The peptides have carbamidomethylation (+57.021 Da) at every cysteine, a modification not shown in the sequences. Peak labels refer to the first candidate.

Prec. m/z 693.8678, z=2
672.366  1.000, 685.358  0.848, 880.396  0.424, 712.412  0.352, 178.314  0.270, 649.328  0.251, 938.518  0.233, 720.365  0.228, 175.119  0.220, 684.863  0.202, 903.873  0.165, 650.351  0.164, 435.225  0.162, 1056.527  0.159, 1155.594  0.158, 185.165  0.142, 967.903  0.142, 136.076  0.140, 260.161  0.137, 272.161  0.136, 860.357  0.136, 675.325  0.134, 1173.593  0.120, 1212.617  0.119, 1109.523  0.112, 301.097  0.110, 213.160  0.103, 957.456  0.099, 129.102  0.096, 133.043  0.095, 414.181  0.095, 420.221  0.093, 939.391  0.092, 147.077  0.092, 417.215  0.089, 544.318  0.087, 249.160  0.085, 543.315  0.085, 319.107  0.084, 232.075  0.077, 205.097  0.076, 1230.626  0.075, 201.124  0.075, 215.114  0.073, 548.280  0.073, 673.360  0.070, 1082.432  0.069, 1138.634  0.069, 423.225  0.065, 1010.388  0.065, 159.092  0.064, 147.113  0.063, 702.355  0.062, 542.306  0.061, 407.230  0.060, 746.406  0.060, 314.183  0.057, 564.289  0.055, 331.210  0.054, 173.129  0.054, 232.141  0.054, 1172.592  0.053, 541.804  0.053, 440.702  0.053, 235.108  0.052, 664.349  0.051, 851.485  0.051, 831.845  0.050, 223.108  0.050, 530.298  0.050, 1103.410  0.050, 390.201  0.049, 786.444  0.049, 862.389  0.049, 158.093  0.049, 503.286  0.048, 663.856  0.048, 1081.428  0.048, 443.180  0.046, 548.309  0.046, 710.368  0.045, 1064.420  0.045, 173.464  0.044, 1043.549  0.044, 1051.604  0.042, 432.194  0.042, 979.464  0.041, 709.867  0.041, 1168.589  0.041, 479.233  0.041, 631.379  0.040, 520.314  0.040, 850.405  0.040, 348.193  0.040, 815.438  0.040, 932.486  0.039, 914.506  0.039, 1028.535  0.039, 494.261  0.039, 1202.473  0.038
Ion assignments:
* 175.119 = y1 +R
* 232.141 = y2 +G
* 331.210 = y3 +V
* 712.412 = y7
* 232.075 = b2 +(+43.01)-GM
* 319.107 = b3 +S
* 432.194 = b4 +I
* 675.325 = b6 +SR
* 957.456 = b9 +PNA
* 479.233 = b9²⁺
* 1056.527 = b10 +V
* 1155.594 = b11 +V
* 1212.617 = b12 +G
* 158.093 = y1-NH3
* 215.114 = y2-NH3
* 314.183 = y3-NH3
* 348.193 = y7-NH3²⁺
* 851.485 = y8-NH3
* 938.518 = y9-NH3
* 1051.604 = y10-NH3
* 1138.634 = y11-NH3
* 301.097 = b3-H2O
* 414.181 = b4-H2O
* 1028.535 = a10
* 684.863 = prec-H2O²⁺
* 685.358 = prec-NH3²⁺
Best hit: (+43.01)-GMSISRPNAVVGR
P(correct): 85%
Modified residues: carbamylation on the N-terminus
Elemental formula: C56H99N21O18S
Calculated monoisotopic mass: 1385.7198 Da
Error: +0.9 ppm
Matched intensity: 33%
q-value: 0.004
From protein: Beta-1,4-galactosyltransferase 1 (B4GALT1, P15291)
Location: 325-337
Neutral mass: 1385.721 Da

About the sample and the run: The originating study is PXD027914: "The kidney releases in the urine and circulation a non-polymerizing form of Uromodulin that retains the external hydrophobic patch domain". The sample comes from Homo sapiens. Conditions of this sample: method: Orbitrap Fusion Lumos, trypsin digest, EThcD. Proteins were digested with trypsin. Fragmentation used: HCD.